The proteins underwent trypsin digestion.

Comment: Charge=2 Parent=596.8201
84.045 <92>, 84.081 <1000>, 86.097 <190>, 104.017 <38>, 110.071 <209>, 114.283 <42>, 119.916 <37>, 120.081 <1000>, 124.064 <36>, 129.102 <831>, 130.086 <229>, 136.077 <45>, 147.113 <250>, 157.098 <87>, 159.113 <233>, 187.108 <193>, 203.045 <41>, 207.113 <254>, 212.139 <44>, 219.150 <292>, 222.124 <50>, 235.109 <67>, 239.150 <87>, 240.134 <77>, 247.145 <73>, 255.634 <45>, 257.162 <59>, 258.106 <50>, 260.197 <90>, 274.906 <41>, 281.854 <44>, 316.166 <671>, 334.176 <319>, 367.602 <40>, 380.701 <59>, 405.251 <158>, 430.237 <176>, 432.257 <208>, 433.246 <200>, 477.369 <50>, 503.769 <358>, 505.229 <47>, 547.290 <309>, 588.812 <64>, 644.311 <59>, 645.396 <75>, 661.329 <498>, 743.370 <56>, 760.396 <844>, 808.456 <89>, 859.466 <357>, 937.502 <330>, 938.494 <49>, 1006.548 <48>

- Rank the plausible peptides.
  VSFVVNDREK (almost certain)

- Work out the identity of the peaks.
  y1 = 147.113; y3 = 432.257; y4 = 547.290; y5 = 661.329; y6 = 760.396; y6++ = 380.701; y7 = 859.466; y7++ = 430.237; y8++ = 503.769; b2 = 187.108; b3 = 334.176; b4 = 433.246; y1-H2O = 129.102; y1-NH3 = 130.086; b3-H2O = 316.166; b7-H2O = 743.370; a2 = 159.113; a4 = 405.251; int SF-CO = 207.113; int FV-CO = 219.150; int SF = 235.109; int FV = 247.145; Imm-E-H2O = 84.045; Imm-K-NH3 = 84.081; Imm-F = 120.081